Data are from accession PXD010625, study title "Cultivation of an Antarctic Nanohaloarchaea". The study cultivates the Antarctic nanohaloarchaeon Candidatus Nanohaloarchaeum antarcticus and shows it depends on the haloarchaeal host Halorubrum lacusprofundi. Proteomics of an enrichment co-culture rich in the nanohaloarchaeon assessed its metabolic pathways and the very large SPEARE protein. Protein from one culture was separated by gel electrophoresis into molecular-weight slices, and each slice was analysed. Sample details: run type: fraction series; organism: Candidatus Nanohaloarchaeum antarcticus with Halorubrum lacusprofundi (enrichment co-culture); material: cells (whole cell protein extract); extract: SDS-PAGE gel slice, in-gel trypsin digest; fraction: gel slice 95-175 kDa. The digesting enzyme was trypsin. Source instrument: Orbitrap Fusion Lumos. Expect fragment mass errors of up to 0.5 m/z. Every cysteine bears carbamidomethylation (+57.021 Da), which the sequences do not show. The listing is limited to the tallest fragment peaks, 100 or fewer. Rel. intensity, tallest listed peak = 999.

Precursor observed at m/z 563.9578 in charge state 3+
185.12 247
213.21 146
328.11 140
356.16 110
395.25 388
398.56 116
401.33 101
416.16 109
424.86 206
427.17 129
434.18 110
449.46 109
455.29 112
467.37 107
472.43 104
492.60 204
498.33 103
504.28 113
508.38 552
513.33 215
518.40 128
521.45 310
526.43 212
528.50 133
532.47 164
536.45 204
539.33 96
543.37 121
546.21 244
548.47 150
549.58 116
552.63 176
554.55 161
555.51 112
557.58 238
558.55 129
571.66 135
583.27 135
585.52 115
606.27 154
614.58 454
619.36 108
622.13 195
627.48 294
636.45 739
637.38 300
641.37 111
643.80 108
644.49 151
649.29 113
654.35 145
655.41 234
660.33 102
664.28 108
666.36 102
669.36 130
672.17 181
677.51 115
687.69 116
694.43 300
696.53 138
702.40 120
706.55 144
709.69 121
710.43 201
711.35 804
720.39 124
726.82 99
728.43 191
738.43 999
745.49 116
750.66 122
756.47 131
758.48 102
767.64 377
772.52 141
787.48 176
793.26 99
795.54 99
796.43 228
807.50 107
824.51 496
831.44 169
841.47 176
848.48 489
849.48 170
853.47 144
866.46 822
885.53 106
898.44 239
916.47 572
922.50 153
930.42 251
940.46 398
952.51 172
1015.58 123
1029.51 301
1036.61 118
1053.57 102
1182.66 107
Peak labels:
y3 +GYR 395.25
y4 +L 508.38
y5 +E 637.38
y6 +T 738.43
y7 +Q 866.46
y9 +GI 1036.61
b3 +KYY 455.29
b5 +AQ 654.35
b6 +G 711.35
b7 +I 824.51
b8 +Q 952.51
b9 +T 1053.57
b10 +E 1182.66
b13^2+ +LGY 758.48
y5-H2O 619.36
y6-H2O 720.39
b5-H2O 636.45
a4 498.33
Proposed sequence: KYYAQGIQTELGYR - 99%
Chemical formula: C77H116N20O23 | Theoretical neutral mass: 1688.8522 Da | Matched intensity: 31% | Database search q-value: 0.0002 | Observed mass: 1688.852 Da